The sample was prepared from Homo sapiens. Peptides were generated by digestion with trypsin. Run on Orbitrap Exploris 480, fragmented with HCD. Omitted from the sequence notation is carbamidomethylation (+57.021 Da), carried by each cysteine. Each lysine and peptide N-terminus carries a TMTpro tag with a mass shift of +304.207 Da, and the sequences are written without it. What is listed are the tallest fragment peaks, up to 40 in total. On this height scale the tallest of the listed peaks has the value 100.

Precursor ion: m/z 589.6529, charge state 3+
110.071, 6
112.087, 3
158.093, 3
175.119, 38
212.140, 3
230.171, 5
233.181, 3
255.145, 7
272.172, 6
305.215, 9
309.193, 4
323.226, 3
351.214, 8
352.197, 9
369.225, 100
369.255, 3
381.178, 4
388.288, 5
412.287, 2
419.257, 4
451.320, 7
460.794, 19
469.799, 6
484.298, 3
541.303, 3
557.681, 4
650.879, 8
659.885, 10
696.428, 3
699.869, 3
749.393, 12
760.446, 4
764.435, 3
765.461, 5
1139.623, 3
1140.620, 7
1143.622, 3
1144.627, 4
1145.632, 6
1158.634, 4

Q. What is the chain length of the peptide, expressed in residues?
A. It contains 10 residues.

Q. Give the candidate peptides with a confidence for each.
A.
#1 NKS(+79.97)PPADPPR (firm)

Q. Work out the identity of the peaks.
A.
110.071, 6 unassigned
112.087, 3 imm(R-17)
158.093, 3 y1-17
175.119, 38 y1
212.140, 3 unassigned
230.171, 5 unassigned
233.181, 3 unassigned
255.145, 7 y2-17
272.172, 6 y2
305.215, 9 whole tag
309.193, 4 unassigned
323.226, 3 unassigned
351.214, 8 y3-18
352.197, 9 y3-17
369.225, 100 y3
369.255, 3 unassigned
381.178, 4 internal PPAD
388.288, 5 unassigned
412.287, 2 unassigned
419.257, 4 b1
451.320, 7 unassigned
460.794, 19 b3-98^2+
469.799, 6 unassigned
484.298, 3 unassigned
541.303, 3 unassigned
557.681, 4 unassigned
650.879, 8 b7-98^2+
659.885, 10 unassigned
696.428, 3 unassigned
699.869, 3 b7^2+
749.393, 12 y7
760.446, 4 unassigned
764.435, 3 unassigned
765.461, 5 unassigned
1139.623, 3 unassigned
1140.620, 7 unassigned
1143.622, 3 unassigned
1144.627, 4 unassigned
1145.632, 6 unassigned
1158.634, 4 unassigned

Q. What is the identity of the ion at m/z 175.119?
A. Ion y1 is the peak at m/z 175.119: the last residue (R), charge 1+.